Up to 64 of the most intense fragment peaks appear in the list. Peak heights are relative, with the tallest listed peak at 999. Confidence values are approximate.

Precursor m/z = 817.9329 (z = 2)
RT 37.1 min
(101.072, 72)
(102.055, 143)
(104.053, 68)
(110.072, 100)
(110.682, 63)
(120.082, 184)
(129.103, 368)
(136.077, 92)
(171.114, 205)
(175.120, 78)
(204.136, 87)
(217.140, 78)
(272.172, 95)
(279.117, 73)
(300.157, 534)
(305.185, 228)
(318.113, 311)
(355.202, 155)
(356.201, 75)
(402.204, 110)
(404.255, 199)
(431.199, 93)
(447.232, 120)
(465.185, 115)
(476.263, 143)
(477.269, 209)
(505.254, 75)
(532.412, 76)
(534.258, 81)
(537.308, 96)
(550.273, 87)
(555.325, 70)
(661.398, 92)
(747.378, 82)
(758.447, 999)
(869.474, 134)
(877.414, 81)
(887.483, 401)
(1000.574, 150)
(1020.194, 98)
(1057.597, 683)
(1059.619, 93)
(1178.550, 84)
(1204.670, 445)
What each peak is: 204.14: y2, 305.19: y3, 404.26: y4, 661.40: y7, 758.45: y8, 887.48: y9, 1000.57: y10, 1057.60: y11, 1204.67: y12, 171.11: b2, 300.16: b3, 431.20: b4, 877.41: b8, 129.10: y1-H2O, 869.47: y9-H2O, 279.12: int MF, 318.11: int GEM, 355.20: int PGSI, 465.19: int GEMF, 102.06: Imm-E, 104.05: Imm-M, 120.08: Imm-F
Proposed peptide: IGEMFGLEPGSIVTGK (prob. 0.99)
Modifications: none; Theoretical neutral mass: 1633.8385 Da; Precursor mass error: +7.8 ppm; Explained intensity: 73%; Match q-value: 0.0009; Protein match: NAD(P)-dependent iron-only hydrogenase catalytic subunit (SAMN02745219_01250, A0A1M6EME0); Location: 238-253; Neutral mass: 1633.851 Da; Order not shown by the fragments: I1-G2, G10-I12, G15-K16

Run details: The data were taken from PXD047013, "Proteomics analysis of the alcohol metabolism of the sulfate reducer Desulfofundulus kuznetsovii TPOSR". Biological source: Desulfofundulus sp. TPOSR. Digestion was done with trypsin. The instrument in this experiment was Orbitrap Exploris 480; ions were fragmented by HCD.